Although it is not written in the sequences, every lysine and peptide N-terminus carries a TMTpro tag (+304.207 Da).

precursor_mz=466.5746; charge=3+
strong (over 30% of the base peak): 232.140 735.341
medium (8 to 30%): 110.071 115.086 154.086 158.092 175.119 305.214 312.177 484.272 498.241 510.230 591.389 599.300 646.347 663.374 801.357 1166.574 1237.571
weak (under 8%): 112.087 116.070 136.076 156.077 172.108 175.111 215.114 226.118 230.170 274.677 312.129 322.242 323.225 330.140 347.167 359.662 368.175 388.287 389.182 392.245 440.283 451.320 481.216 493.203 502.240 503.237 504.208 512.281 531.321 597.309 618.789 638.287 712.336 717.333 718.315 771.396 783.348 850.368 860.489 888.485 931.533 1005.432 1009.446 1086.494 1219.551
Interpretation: SRDPQYDGR, probability 0.99
PTMs: only the fixed ones | Calculated monoisotopic mass: 1396.7020 Da | Bonds covered: 8 of 8 | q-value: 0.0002 | Protein: Lipolysis-stimulated lipoprotein receptor (Lsr, Q99KG5) | Residues whose order the peaks leave open: none
Fragment assignments: 232.14 (y2), 735.34 (y6), 663.37 (b3), 175.12 (y1), 646.35 (b3-NH3), 1166.57 (b7), 158.09 (y1-NH3), 510.23 (y4), 305.21 (tag ion), 136.08 (immonium Y), 215.11 (y2-NH3), 347.17 (y3), 226.12 (int(PQ)), 888.49 (b5), 112.09 (immonium R-NH3), 638.29 (y5), 274.68 (b2^2), 531.32 (b2-NH3), 392.25 (b1), 718.32 (y6-NH3), 504.21 (int(DPQY)), 860.49 (a5), 717.33 (y6-H2O), 330.14 (y3-NH3), 493.20 (y4-NH3), 850.37 (y7), 389.18 (int(PQY)), 359.66 (y6-NH3^2), 368.18 (y6^2)

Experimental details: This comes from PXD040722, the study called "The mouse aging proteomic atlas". The material is from Mus musculus. Recorded for this sample: strain: C57BL/6J; genotype: wild type; mixed in run: ages 6, 15, 24 and 30 months. The enzyme used for digestion was trypsin. Data were collected on Orbitrap Fusion Lumos.